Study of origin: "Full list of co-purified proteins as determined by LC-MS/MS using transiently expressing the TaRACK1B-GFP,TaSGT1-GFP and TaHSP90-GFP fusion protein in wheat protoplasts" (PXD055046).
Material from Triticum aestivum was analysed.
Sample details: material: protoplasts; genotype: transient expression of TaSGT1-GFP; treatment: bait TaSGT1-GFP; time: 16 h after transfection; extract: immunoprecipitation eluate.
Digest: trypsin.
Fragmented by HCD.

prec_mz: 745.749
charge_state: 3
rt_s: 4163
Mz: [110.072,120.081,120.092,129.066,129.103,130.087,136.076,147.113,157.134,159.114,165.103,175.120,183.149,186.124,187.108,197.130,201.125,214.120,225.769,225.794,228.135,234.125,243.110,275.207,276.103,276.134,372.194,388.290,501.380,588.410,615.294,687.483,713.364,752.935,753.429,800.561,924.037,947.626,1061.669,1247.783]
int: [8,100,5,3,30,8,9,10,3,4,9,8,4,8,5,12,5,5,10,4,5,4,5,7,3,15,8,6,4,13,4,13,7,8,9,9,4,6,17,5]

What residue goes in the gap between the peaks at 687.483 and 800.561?
They sit 113.078 apart, and that matches leucine or isoleucine (L/I) (residue mass 113.084).

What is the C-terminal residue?
K = lysine.

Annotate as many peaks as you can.
y1 +K (147.113), y2 +K (275.207), y3 +L (388.290), y4 +L (501.380), y5 +S (588.410), y6 +V (687.483), y7 +L (800.561), y8 +F (947.626), y9 +N (1061.669), y11 +SV (1247.783), b3 +(-17.03)-QIF (372.194), b6 +QNV (713.364), y1-H2O (129.103), y1-NH3 (130.087), y13-H2O++ (752.935), y13-NH3++ (753.429), a2 (197.130), int SV-CO (159.114), int NV-CO (186.124), int SV (187.108), int SL (201.125), int NV (214.120), int VQ (228.135), int QN (243.110), int QM(+15.99) (276.103), int FQ (276.134), immonium F (120.081)

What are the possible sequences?
- (-17.03)-QIFQNVQM(+15.99)SVNFLVSLLKK (prob. 99%)

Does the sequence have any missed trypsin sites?
Yes: after K18 (1 in all).

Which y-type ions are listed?
y1, y2, y3, y4, y5, y6, y7, y8, y9 and y11.

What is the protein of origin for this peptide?
Ribosomal protein (LOC123079832, A0A1D5W7I4), residues 177 to 195 (not unique: other genes encoding it, 1).